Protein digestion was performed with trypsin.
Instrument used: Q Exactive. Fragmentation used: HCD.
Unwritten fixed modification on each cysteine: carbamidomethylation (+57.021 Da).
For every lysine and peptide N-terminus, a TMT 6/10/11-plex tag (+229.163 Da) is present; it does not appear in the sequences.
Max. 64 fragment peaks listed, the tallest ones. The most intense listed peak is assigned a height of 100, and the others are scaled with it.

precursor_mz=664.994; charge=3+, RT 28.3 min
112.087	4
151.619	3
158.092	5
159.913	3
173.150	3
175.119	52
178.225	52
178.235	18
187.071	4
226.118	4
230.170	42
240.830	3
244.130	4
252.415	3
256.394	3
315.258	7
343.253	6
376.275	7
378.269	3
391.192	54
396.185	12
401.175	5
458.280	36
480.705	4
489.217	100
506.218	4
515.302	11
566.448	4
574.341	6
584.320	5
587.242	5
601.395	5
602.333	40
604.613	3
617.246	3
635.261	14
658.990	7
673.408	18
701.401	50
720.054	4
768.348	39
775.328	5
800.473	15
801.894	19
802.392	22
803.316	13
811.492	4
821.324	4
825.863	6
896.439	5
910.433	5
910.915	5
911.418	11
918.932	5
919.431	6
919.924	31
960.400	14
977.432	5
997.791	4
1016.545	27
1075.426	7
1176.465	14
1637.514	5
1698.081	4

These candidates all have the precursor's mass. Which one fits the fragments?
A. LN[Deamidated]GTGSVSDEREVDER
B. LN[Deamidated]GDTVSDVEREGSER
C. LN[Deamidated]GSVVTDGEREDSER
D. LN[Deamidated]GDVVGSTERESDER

C
The b and y ion matches total 6 for A, 8 for B, 17 for C and 9 for D.

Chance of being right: 99%
Fragment annotation: Imm-R-17 at 112.087 | y1-17 at 158.092 | y1 at 175.119 | int GE at 187.071 | int GSV-18 at 226.118 | whole tag at 230.170 | int GSV at 244.130 | a1 at 315.258 | b1 at 343.253 | y3 at 391.192 | y6^2 at 396.185 | int RED at 401.175 | b2 at 458.280 | y8-17^2 at 480.705 | y8^2 at 489.217 | y4 at 506.218 | b3 at 515.302 | a4 at 574.341 | b4-18 at 584.320 | b4 at 602.333 | y5-18 at 617.246 | y5 at 635.261 | precursor-18^3 at 658.990 | a5 at 673.408 | b5 at 701.401 | y14^2 at 768.348 | b6 at 800.473 | b13^2 at 801.894 | b13^2 13C at 802.392 | y15^2 at 825.863 | y8-17 at 960.400 | y8 at 977.432 | b8 at 1016.545 | y9-17 at 1075.426 | y10-17 at 1176.465